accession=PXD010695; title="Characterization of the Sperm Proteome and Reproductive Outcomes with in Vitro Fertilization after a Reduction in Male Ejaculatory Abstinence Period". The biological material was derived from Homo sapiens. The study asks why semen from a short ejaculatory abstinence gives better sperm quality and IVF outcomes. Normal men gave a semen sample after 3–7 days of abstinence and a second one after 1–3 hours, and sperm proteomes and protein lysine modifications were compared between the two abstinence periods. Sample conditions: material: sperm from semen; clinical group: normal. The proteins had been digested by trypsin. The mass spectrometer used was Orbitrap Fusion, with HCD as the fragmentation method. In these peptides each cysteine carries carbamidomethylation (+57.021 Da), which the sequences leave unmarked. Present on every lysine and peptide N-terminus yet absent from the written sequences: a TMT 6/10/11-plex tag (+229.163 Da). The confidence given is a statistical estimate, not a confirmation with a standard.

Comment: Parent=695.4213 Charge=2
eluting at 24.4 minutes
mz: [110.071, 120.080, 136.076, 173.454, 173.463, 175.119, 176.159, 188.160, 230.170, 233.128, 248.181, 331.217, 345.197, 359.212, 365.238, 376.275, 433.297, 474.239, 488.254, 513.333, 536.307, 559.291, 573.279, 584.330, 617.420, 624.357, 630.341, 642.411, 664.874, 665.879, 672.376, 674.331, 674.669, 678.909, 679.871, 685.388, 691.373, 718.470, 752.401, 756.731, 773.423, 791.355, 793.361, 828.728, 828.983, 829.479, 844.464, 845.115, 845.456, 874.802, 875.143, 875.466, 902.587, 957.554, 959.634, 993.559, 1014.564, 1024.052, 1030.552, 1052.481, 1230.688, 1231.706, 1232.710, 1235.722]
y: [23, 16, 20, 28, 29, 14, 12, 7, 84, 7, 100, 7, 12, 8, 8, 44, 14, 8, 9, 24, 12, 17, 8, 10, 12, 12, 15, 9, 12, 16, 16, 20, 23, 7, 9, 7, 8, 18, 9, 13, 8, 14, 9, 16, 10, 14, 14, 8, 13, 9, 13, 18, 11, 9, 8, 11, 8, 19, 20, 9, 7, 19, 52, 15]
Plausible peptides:
#1 EEALTALGK (prob. 0.99)
Modifications: only the fixed ones
Formula: C56[13C]8H110N12[15N]2O19
Matched intensity: 26%
Bond coverage: 8 of 8
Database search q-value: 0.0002
Protein: Polyamine deacetylase HDAC10 (HDAC10, Q969S8)
Protein positions: 454-462
Precursor neutral mass: 1388.828 Da
Order taken from the database: none
Marked peaks:
y1: 376.275
y2: 433.297
y4: 617.420
y5: 718.470
y7: 902.587
b1: 359.212
b2: 488.254
b3: 559.291
b4: 672.376
b5: 773.423
b6: 844.464
b7: 957.554
b8: 1014.564
a1: 331.217
intact tag: 230.170